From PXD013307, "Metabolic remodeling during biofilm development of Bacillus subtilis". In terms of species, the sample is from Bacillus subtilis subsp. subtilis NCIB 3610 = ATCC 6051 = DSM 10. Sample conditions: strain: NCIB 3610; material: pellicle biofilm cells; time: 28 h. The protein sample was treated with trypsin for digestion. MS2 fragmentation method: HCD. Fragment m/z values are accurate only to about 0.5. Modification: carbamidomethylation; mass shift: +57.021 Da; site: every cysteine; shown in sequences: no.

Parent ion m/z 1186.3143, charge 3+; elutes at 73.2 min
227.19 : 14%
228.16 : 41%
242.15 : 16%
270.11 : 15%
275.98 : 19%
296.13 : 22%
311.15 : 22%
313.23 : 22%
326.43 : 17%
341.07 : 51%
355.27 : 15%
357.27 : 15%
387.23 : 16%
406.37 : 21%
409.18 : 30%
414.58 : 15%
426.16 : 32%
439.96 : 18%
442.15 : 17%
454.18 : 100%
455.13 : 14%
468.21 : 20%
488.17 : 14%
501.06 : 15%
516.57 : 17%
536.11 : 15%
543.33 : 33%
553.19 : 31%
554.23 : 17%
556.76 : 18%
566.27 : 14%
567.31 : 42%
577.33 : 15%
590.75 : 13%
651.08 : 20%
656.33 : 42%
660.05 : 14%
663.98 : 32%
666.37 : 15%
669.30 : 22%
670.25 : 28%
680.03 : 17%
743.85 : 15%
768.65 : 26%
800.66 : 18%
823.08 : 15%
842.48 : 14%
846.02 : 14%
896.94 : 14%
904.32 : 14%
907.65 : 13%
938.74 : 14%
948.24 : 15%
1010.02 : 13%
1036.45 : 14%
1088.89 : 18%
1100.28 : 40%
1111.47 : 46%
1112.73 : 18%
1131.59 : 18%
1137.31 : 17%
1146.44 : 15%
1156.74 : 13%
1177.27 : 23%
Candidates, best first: {"AGVLLIVDNTFNTPYFQQPLTLGADIVLHSATK": "90%"}
Mods: none; Molecular formula: C164H258N40O48; Mass error: +6.6 ppm; Explained intensity: 36%; Backbone bonds with an ion: 12 of 32; Protein match: Cystathionine gamma-lyase (mccB, O05394); Organism: Bacillus subtilis; Order taken from the database: A1-V3, D8-T13, P14-F16, P19-L22, G23-V27, S30-K33
Labelled peaks:
- y4, 406.37
- y5, 543.33
- y6, 656.33
- y11, 1111.47
- y15^2, 768.65
- y17^2, 896.94
- y20^2, 1100.28
- b3, 228.16
- b4, 341.07
- b5, 454.18
- b6, 567.31
- b7, 666.37
- y10-18, 1036.45
- b5 isotope, 455.13